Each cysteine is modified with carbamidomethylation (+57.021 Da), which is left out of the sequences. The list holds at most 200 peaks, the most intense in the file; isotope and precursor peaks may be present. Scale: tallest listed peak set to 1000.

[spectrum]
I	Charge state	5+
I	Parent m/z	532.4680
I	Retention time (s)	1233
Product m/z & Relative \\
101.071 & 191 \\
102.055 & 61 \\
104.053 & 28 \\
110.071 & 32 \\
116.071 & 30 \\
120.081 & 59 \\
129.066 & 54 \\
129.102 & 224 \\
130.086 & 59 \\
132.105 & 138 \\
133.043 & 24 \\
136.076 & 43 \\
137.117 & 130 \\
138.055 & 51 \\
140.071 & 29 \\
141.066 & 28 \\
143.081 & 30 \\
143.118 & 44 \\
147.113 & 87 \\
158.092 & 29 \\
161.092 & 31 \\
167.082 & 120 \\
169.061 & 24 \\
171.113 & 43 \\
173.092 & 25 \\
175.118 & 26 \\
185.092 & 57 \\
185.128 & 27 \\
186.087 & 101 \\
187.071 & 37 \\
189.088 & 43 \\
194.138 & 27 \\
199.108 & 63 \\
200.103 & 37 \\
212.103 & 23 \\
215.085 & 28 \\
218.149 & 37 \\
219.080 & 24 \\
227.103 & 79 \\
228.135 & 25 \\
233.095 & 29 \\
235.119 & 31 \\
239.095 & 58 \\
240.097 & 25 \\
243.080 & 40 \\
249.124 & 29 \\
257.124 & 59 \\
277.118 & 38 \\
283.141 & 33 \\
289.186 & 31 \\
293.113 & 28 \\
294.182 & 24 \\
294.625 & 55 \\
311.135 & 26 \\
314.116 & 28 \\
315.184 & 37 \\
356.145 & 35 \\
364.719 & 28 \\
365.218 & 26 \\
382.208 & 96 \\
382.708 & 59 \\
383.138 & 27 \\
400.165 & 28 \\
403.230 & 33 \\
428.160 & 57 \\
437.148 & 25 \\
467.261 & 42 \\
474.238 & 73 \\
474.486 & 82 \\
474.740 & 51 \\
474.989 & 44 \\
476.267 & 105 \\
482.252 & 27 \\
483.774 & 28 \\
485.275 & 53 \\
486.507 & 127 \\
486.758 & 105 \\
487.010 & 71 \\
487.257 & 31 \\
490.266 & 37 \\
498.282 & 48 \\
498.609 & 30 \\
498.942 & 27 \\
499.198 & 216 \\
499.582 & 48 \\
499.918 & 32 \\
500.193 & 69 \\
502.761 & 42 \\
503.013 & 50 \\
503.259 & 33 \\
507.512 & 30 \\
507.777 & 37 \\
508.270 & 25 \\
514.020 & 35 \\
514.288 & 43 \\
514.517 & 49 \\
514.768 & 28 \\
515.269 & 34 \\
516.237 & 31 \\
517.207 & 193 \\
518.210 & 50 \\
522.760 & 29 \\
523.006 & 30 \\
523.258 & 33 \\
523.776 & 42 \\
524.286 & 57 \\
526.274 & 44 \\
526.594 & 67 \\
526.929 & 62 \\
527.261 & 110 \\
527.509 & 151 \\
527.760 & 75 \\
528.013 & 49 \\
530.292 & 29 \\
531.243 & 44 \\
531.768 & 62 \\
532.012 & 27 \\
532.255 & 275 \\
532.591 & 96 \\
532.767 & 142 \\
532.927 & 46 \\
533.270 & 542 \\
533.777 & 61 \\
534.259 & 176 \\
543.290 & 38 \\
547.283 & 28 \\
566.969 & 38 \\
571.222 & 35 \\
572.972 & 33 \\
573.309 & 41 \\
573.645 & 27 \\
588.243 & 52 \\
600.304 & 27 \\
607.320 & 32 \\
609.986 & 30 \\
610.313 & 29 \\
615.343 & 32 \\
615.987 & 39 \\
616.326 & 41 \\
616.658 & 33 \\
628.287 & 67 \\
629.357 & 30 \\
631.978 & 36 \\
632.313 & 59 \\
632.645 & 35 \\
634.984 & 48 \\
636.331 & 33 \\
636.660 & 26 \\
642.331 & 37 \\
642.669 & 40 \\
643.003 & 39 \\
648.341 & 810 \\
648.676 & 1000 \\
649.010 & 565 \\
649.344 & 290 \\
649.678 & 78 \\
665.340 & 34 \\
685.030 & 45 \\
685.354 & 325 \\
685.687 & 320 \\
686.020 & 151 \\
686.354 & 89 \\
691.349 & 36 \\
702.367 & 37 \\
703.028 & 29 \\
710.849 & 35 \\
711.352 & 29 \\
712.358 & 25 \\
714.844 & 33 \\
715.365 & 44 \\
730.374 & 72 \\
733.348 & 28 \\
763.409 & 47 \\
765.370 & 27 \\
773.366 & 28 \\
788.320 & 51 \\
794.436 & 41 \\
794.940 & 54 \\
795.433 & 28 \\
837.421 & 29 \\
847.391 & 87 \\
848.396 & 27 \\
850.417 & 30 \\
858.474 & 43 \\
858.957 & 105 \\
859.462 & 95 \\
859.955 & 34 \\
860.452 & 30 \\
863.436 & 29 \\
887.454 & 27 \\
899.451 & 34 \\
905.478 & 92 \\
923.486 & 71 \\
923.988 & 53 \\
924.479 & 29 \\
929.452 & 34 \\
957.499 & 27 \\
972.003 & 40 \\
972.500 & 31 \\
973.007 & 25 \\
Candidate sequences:
1) EMANAAQPEESTKKEGVKDTPQAAK (prob. 99%)
Molecular formula: C110H184N32O42S
Monoisotopic mass: 2657.2967 Da
Precursor mass error: +2.6 ppm
Bond coverage: 15 of 24
Source protein: Zinc finger CCCH domain-containing protein 8 (ZC3H8, Q8N5P1)
Position in protein: 102-126
Species: Homo sapiens
Order taken from the database: E1-A5, S11-T12, K13-E15, G16-V17, P21-Q22
Peak assignments: imm. Q at 101.071; a1 at 102.055; imm. M at 104.053; y1-18 at 129.102; y1-17 at 130.086; y1 at 147.113; y2 at 218.149; a2 at 233.095; b2-18 at 243.080; internal ANA at 257.124; y3 at 289.186; b3-18 at 314.116; internal PEE at 356.145; b4-18 at 428.160; y13^3 at 467.261; b5-18 at 499.198; y10^2 at 507.777; y5 at 514.288; b5 at 517.207; b5 M+1 at 518.210; b6-17 at 571.222; y16^3 at 572.972; y16^3 M+1 at 573.309; y16^3 M+2 at 573.645; b6 at 588.243; y6 at 615.343; y17^3 at 615.987; y17^3 M+1 at 616.326; y17^3 M+2 at 616.658; y18^3 at 648.341; y18^3 M+1 at 648.676; y18^3 M+2 at 649.010; y18^3 M+3 at 649.344; y7 at 730.374; y15^2 at 794.436; y15^2 M+1 at 794.940; y8 at 858.474; y16^2 at 858.957; y16^2 M+1 at 859.462; y17^2 at 923.486; y17^2 M+1 at 923.988; y18^2 at 972.003; y18^2 M+1 at 972.500; y18^2 M+2 at 973.007

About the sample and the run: The sample under study is from Homo sapiens. Sample conditions: extract: whole proteome; method: triplex SILAC (light/medium/heavy), basic reversed-phase fractionation, Q Exactive; silac mix: light DMSO, medium lenalidomide 1 uM, heavy lenalidomide 10 uM; fraction: 07. The sample was digested using trypsin. Fragmentation was done with HCD.